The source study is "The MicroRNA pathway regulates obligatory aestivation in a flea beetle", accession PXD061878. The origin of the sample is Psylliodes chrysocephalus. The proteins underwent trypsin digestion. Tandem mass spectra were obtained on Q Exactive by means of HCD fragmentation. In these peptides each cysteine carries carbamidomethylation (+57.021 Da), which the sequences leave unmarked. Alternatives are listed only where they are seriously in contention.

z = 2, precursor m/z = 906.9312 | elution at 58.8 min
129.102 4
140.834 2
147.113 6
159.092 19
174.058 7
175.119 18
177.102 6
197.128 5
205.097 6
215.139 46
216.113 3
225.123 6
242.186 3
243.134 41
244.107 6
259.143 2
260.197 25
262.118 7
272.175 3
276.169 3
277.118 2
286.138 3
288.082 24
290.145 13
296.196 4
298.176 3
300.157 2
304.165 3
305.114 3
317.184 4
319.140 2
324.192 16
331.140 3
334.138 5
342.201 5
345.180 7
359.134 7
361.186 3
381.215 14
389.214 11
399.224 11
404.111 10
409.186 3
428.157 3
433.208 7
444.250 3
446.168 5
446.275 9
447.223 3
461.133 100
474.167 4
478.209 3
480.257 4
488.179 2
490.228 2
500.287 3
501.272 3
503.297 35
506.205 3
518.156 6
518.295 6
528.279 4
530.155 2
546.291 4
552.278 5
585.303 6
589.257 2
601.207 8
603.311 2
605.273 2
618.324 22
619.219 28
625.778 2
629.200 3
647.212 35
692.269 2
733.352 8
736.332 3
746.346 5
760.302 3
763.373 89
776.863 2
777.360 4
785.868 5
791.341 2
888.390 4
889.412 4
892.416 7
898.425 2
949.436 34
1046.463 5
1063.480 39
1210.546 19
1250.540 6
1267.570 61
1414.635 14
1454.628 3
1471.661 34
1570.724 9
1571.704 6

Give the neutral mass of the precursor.
First m/z − 1.00728, then × 2: 1811.848 Da.

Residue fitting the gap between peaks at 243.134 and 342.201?
The residue mass of valine (V) is 99.068, which matches the gap of 99.067.

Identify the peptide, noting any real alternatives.
EIVGFGFNGEPNYVDR
Est. probability: 0.99

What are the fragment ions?
763.373 [y6], 1267.570 [y11], 215.139 [a2], 243.134 [b2], 1063.480 [y9], 949.436 [y8], 1471.661 [y13], 1210.546 [y10], 175.119 [y1], 324.192 [b3-H2O], 1414.635 [y12], 381.215 [b4-H2O], 290.145 [y2], 389.214 [y3], 399.224 [b4], 1570.724 [y14], 262.118 [internal FN], 892.416 [y7], 177.102 [internal GF-CO], 205.097 [internal GF], 518.295 [a5], 1250.540 [y11-NH3], 585.303 [b6-H2O], 225.123 [b2-H2O], 342.201 [b3], 552.278 [y4], 746.346 [y6-NH3], 785.868 [y14^2+], 528.279 [b5-H2O], 777.360 [y14-NH3^2+], 546.291 [b5], 361.186 [internal VGFG], 736.332 [y13^2+], 1454.628 [y13-NH3], 409.186 [internal GFGF], 304.165 [internal VGF], 589.257 [internal PNYVD], 625.778 [y11-NH3^2+], 319.140 [internal GFN], 898.425 [prec-NH3^2+], 776.863 [y14-H2O^2+], 603.311 [b6]

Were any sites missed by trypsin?
Zero missed sites.

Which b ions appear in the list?
b2, b3, b4, b5 and b6.